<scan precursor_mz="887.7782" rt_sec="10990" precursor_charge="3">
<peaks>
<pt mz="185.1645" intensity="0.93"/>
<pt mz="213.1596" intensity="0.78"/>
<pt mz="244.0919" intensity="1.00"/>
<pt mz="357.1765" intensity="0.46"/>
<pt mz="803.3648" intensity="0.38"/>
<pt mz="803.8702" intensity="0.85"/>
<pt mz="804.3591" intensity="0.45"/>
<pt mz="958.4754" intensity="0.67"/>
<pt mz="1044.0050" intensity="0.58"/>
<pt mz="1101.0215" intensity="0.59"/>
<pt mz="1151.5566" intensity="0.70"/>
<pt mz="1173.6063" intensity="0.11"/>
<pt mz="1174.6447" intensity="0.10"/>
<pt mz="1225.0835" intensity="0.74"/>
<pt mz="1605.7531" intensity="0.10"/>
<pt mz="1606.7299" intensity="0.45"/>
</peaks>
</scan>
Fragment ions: 1173.61 y10, 1044.01 y18^2, 1101.02 y19^2 +N, 1151.56 y20^2 +T, 1225.08 y21^2 +F, 213.16 b2 +IV, 185.16 a2
Likeliest peptide: IVFTNGC[+57.0215]FDILHAGHVTYLEQAR
Estimated probability: 0.60
Observed mass: 2660.313 Da

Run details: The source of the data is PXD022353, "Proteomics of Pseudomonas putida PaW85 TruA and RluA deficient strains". The sample is from Pseudomonas putida KT2440. Conditions of this sample: strain: PaW85 (KT2440 isogenic); material: whole cells; genotype: rluA deletion; medium: M9 glucose + casamino acids; time: mid-log phase. Proteins were cut into peptides with trypsin. Recorded on LTQ Orbitrap XL.